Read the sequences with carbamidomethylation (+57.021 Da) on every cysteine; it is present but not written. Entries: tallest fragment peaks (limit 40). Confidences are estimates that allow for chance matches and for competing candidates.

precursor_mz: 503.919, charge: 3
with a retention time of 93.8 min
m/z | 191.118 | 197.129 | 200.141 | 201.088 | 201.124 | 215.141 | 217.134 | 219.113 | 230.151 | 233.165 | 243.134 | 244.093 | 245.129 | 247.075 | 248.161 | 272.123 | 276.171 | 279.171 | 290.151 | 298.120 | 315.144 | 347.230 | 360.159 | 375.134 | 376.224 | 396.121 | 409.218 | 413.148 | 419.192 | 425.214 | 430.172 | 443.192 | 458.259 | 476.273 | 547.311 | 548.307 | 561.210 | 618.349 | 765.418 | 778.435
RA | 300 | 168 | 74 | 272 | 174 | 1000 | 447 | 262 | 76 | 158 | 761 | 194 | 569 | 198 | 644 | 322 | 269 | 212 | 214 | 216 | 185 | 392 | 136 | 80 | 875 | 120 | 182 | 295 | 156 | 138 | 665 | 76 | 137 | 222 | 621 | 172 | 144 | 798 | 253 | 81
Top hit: WQDMLAFAAEVTK [0.99]
PTMs: none | Chemical formula: C69H104N16O20S | Monoisotopic mass: 1508.7334 Da | Intensity explained: 45% | Cleavages seen: 9 of 12 | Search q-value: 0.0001
Identified fragments: 230.151 -> y2-H2O, 248.161 -> y2, 272.123 -> internal AAE, 290.151 -> internal AFA, 298.120 -> b2-NH3, 315.144 -> b2, 347.230 -> y3, 360.159 -> internal DML, 375.134 -> internal QDM, 413.148 -> b3-NH3, 419.192 -> internal FAAE, 430.172 -> b3, 458.259 -> y4-H2O, 476.273 -> y4, 547.311 -> y5, 561.210 -> b4, 618.349 -> y6, 765.418 -> y7

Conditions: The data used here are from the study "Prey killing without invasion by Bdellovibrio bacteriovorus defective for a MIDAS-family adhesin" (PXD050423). Sample conditions: organism: Escherichia coli prey with Bdellovibrio bacteriovorus predator; strain: B. bacteriovorus HD100 Δbd0875 on E. coli S17-1; material: empty bdelloplasts enriched by Percoll gradient; genotype: predator deletion of bd0875 (MIDAS adhesin). The proteins had been digested by trypsin. Spectra were acquired by HCD fragmentation; the instrument was Q Exactive.